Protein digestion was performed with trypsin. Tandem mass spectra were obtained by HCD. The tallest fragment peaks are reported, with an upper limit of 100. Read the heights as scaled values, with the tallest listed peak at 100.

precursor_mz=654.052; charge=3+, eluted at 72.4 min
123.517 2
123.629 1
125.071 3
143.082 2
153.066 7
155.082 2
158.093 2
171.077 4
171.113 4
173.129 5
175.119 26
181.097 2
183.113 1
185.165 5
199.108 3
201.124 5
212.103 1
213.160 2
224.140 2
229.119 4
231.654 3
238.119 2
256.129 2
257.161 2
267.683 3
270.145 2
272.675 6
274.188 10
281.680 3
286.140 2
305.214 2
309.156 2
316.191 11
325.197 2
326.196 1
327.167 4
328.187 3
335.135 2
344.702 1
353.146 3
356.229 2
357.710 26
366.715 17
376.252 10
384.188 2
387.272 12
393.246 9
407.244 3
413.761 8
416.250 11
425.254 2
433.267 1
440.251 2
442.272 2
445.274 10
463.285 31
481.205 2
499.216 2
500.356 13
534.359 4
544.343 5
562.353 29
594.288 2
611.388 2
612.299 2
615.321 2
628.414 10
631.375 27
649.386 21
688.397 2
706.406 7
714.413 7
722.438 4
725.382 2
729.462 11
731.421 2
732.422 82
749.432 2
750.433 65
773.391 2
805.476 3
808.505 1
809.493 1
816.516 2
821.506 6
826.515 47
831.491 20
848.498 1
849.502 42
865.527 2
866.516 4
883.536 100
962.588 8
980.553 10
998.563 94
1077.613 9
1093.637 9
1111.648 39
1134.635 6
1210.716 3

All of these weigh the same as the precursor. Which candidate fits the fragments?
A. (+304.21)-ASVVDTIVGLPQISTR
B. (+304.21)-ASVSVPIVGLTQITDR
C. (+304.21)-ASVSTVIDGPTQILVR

(+304.21)-ASVSTVIDGPTQILVR, option C. The b and y ion matches total 5 for A, 6 for B and 23 for C.

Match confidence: 0.99
Fragment annotation:
883.536  y8
998.563  y9
732.422  b5-H2O
750.433  b5
826.515  y7
849.502  b6
1111.648  y10
463.285  b2
562.353  b3
631.375  b4-H2O
175.119  y1
649.386  b4
831.491  b6-H2O
500.356  y4
387.272  y3
729.462  y6
376.252  b1
628.414  y5
980.553  y9-H2O
274.188  y2
445.274  b2-H2O
1093.637  y10-H2O
1077.613  b8
413.761  y7++
962.588  b7
1134.635  b9
821.506  a6
173.129  int(TV-CO)
185.165  int(VI-CO)
201.124  int(TV)
544.343  b3-H2O
327.167  int(PTQ)
534.359  a3
866.516  y8-NH3
722.438  a5
229.119  int(ID)
171.113  int(PT-CO)
1210.716  y11
328.187  int(VID)
199.108  int(PT)
158.093  y1-NH3
442.272  y8++
865.527  y8-H2O
238.119  int(GPT-H2O)
309.156  int(PTQ-H2O)
611.388  y5-NH3
213.160  int(VI)
256.129  int(GPT)
286.140  int(IDG)
155.082  int(GP)
181.097  int(PT-H2O)
384.188  int(GPTQ)
749.432  y14++
305.214  cleaved tag
440.251  int(PTQI)
257.161  y2-NH3
356.229  y6-H2O++
809.493  y7-NH3
183.113  int(TV-H2O)
433.267  y8-H2O++
808.505  y7-H2O